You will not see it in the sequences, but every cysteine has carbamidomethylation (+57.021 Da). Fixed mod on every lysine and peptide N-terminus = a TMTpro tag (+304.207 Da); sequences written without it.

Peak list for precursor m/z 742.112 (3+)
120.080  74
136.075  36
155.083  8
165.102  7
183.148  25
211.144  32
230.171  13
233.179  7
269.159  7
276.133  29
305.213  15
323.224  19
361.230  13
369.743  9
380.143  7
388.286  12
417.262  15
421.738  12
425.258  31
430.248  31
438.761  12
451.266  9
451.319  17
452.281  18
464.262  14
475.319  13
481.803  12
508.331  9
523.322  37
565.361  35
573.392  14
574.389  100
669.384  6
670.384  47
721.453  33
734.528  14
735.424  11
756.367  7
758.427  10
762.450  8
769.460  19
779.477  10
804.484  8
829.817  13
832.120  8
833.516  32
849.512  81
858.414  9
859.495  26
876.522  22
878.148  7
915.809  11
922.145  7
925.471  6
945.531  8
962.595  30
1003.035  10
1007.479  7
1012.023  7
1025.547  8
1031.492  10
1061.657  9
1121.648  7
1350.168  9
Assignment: VAVFQLVSSLPGR[+0.9840]NK (high, 90%)
Modified residues: citrullination on R13
Matched intensity: 51%
Cleavages seen: 10 of 14
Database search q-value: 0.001
From protein: Tectonin beta-propeller repeat-containing protein 2 (TECPR2, O15040)
Location: 101-115
Precursor neutral mass: 2223.314 Da
Residues the ladder does not order: V1-A2, S8-L10, G12-R13
Labelled peaks:
120.080  74 (F immonium)
136.075  36 (?)
155.083  8 (?)
165.102  7 (?)
183.148  25 (LP-CO internal)
211.144  32 (LP internal)
230.171  13 (?)
233.179  7 (?)
269.159  7 (?)
276.133  29 (FQ internal)
305.213  15 (whole tag)
323.224  19 (?)
361.230  13 (?)
369.743  9 (?)
380.143  7 (?)
388.286  12 (?)
417.262  15 (?)
421.738  12 (?)
425.258  31 (?)
430.248  31 (y5-NH3^2+)
438.761  12 (y5^2+)
451.266  9 (?)
451.319  17 (y1)
452.281  18 (?)
464.262  14 (?)
475.319  13 (b2)
481.803  12 (?)
508.331  9 (?)
523.322  37 (?)
565.361  35 (y2)
573.392  14 (?)
574.389  100 (b3)
669.384  6 (?)
670.384  47 (?)
721.453  33 (b4)
734.528  14 (?)
735.424  11 (?)
756.367  7 (?)
758.427  10 (?)
762.450  8 (y4-NH3)
769.460  19 (?)
779.477  10 (y4)
804.484  8 (?)
829.817  13 (?)
832.120  8 (?)
833.516  32 (?)
849.512  81 (b5)
858.414  9 (?)
859.495  26 (y5-NH3)
876.522  22 (y5)
878.148  7 (?)
915.809  11 (?)
922.145  7 (?)
925.471  6 (?)
945.531  8 (?)
962.595  30 (b6)
1003.035  10 (?)
1007.479  7 (?)
1012.023  7 (?)
1025.547  8 (?)
1031.492  10 (?)
1061.657  9 (b7)
1121.648  7 (?)
1350.168  9 (?)

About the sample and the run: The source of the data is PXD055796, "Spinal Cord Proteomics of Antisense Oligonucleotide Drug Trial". The sample analysed here came from Homo sapiens. Sample details: run type: fraction series; material: spinal cord tissue; extract: high-pH reversed-phase peptide fraction; fraction: 55. Protease: trypsin. Instrument: Orbitrap Astral; fragmentation: HCD.